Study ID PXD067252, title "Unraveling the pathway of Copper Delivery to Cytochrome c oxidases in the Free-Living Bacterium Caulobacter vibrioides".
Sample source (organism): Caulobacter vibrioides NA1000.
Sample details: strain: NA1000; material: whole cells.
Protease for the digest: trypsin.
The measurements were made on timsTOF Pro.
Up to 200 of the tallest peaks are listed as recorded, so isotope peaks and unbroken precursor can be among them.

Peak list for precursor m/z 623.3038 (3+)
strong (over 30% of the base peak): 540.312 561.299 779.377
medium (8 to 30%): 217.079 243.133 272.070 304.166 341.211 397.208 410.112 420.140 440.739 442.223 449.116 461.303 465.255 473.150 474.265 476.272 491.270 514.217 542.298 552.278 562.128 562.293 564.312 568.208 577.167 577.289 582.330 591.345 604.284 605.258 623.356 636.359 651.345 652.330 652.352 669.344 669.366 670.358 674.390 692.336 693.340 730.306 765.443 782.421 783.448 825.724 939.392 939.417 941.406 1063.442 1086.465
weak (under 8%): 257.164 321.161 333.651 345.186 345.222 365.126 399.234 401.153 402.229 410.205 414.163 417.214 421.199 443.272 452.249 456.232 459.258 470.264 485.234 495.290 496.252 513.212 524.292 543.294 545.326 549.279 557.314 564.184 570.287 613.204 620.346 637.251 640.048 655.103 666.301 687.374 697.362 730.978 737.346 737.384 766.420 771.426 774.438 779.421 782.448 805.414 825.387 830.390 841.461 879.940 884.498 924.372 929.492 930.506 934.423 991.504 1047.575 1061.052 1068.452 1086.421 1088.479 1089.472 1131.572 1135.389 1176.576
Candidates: {"ELAQAGVIFC(cam)SMSEAVR": "near certain"}
Chemical formula: C79H130N22O26S2
Monoisotopic mass: 1866.8968 Da
Precursor mass error: -3.9 ppm
Share of listed intensity explained: 35%
Bonds covered: 11 of 16
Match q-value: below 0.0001
Protein match: ABC transporter-associated protein SufB (sufB, A0A0H3C9H3)
Species: Caulobacter vibrioides
Residues the ladder does not order: E1-L2, A3-Q4, A5-G6, A15-R17
Fragment ions:
561.299: y5
779.377: y7
651.345: b7-H2O
243.133: b2
552.278: b6-H2O
939.392: y8
652.352: b7-H2O M+1
692.336: y6
474.265: y4
1086.465: y9
442.223: b4
669.366: b7
693.340: y6 M+1
652.330: b7-NH3
570.287: b6
257.164: y2-NH3
543.294: y5-H2O
345.222: y3
929.492: b9
1176.576: b11
1068.452: y9-H2O
782.448: b8